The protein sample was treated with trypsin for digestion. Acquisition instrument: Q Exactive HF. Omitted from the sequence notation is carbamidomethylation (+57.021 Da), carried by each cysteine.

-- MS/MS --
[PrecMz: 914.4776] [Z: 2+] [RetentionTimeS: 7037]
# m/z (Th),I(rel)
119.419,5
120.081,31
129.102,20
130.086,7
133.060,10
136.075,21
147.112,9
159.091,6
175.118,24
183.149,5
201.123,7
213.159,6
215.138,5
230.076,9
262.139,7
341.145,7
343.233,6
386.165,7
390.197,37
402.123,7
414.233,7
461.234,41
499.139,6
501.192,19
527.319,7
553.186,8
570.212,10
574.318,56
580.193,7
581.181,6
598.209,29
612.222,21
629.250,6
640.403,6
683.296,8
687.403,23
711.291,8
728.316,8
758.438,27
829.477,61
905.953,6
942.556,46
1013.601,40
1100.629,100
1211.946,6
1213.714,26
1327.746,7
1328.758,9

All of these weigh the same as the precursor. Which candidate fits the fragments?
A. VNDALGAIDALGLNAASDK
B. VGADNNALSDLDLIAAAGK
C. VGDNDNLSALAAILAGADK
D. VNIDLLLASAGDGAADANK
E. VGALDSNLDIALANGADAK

C, which is VGDNDNLSALAAILAGADK. Totals of matched b and y ions: 2 for A, 2 for B, 16 for C, 1 for D and 2 for E.

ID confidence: high
Ion assignments: 129.102 = a2+, 130.086 = y1-NH3+, 147.112 = y1+, 201.123 = internal-LS, 230.076 = internal-DN, 262.139 = y2+, 386.165 = b4+, 390.197 = y4+, 402.123 = internal-GDND, 461.234 = y5+, 501.192 = b5+, 574.318 = y6+, 598.209 = b6-NH3+, 687.403 = y7+, 711.291 = b7-NH3+, 728.316 = b7+, 758.438 = y8+, 829.477 = y9+, 905.953 = precursor-NH3++, 942.556 = y10+, 1013.601 = y11+, 1100.629 = y12+, 1213.714 = y13+, 1327.746 = y14+, 1328.758 = y14+ 13C